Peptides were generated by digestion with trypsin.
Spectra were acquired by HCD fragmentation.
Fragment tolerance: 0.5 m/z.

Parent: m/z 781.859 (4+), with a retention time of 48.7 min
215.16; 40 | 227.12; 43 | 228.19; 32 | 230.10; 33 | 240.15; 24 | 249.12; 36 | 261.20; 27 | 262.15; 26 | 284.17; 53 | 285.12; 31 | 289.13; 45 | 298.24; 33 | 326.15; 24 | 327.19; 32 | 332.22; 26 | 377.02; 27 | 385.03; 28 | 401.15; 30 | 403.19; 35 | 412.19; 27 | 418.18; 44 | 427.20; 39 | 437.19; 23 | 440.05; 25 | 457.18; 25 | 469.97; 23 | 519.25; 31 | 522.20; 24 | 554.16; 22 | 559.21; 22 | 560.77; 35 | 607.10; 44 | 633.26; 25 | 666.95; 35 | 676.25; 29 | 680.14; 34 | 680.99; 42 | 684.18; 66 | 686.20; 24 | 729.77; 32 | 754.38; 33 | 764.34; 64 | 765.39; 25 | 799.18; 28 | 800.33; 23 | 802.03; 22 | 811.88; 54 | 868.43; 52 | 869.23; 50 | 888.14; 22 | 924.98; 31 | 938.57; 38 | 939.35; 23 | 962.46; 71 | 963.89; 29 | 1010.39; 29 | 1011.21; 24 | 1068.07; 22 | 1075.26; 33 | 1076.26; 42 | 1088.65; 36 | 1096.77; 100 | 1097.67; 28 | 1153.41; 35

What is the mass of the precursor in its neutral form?
Evaluating 4 × (m/z − 1.00728) gives 3123.407 Da.

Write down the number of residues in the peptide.
A total of 26 residues.

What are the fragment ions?
- y3, 427.20
- y5, 684.18
- y6, 799.18
- y7, 962.46
- y8, 1075.26
- y13++, 868.43
- y14++, 924.98
- y16++, 1010.39
- y17++, 1068.07
- y18++, 1096.77
- y19++, 1153.41
- b4, 403.19
- b13-H2O++, 686.20

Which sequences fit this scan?
STLTC(+57.02)QEIGDGNLNYVFHIYDQEHDR, probability 99%